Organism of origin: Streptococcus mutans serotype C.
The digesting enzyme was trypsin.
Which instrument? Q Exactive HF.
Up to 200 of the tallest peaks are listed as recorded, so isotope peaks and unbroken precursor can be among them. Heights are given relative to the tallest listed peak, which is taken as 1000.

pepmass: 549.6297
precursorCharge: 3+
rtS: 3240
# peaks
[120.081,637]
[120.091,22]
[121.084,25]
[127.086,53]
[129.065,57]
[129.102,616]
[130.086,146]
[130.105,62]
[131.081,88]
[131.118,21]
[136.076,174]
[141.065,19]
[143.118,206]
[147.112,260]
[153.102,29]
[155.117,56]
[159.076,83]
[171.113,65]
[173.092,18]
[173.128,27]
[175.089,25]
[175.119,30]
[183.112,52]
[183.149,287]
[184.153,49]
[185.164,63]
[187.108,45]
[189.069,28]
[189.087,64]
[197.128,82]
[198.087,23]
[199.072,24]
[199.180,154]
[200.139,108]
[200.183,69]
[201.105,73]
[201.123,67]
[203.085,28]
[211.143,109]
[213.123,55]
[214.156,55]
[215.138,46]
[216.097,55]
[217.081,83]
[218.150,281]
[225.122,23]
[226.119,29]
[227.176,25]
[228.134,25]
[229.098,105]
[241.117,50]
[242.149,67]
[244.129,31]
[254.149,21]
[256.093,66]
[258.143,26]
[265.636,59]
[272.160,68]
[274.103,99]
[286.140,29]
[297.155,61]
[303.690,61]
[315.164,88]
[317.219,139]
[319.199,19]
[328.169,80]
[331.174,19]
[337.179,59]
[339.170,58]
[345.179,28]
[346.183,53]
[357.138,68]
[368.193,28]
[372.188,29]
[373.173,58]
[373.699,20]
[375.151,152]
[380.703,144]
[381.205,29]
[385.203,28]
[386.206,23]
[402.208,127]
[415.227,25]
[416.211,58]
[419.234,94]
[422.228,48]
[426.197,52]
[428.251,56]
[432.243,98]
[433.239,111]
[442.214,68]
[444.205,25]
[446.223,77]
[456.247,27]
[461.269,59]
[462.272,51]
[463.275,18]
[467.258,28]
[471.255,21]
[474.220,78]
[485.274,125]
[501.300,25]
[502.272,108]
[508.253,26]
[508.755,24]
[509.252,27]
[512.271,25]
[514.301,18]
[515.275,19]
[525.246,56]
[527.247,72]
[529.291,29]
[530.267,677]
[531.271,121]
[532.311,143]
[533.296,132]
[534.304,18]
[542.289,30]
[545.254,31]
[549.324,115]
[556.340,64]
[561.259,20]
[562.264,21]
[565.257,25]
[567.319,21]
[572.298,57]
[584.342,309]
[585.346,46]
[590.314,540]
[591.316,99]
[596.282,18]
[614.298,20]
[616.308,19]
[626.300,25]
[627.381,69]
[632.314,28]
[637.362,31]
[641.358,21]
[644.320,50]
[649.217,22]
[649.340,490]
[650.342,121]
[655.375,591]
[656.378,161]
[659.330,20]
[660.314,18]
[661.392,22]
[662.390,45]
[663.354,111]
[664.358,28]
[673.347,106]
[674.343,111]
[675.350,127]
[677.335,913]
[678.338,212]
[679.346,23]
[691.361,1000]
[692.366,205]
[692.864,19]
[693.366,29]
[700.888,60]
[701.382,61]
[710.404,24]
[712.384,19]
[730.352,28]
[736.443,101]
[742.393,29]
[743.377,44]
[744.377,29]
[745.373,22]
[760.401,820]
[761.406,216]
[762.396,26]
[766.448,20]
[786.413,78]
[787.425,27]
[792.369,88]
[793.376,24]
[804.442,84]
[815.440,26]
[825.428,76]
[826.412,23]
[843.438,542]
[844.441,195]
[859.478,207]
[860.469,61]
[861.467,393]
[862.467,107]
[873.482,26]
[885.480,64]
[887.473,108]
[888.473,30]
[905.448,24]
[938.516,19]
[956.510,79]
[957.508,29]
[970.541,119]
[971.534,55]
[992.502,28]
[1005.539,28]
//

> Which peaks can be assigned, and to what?
y1 +K 147.11
y2 +A 218.15
y3 +V 317.22
y4 +D 432.24
y5 +T 533.30
y6 +G 590.31
y7 +T 691.36
y7++ 346.18
y8 +I 804.44
y9 +G 861.47
y10 +M 992.50
b2 +KA 200.14
b3 +D 315.16
b4 +I 428.25
b5 +G 485.27
b6 +V 584.34
b7 +A 655.38
b8 +M 786.41
b9 +G 843.44
b9++ 422.23
b10 +I 956.51
b11++ +T 529.29
y1-H2O 129.10
y1-NH3 130.09
y2-NH3 201.12
y5-H2O 515.28
y5-H2O++ 258.14
y6-H2O 572.30
y7-H2O 673.35
y7-NH3 674.34
y7-H2O++ 337.18
b2-NH3 183.11
b3-H2O 297.16
b5-H2O 467.26
b6-NH3 567.32
b7-H2O 637.36
b8-NH3++ 385.20
b9-H2O 825.43
b9-NH3 826.41
b10-H2O 938.52
a6 556.34
a7 627.38
a9 815.44
internal GVA 228.13
internal GIT-H2O 254.15
internal GTD-H2O 256.09
internal GIT 272.16
internal GTD 274.10
internal DIG 286.14
internal GTDV 373.17
internal TGTD 375.15
y1-H2O M+1 130.11
y5 M+1 534.30
b6 M+1 585.35
y6 M+1 591.32
b7 M+1 656.38
y7 M+1 692.37
y7 M+2 693.37
b9 M+1 844.44
y9 M+1 862.47
b10 M+1 957.51

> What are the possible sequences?
KADIGVAMGITGTDVAK
Est. probability: 99%

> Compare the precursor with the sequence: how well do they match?
By calculation the m/z is 549.6309, which means an error of -2.2 ppm.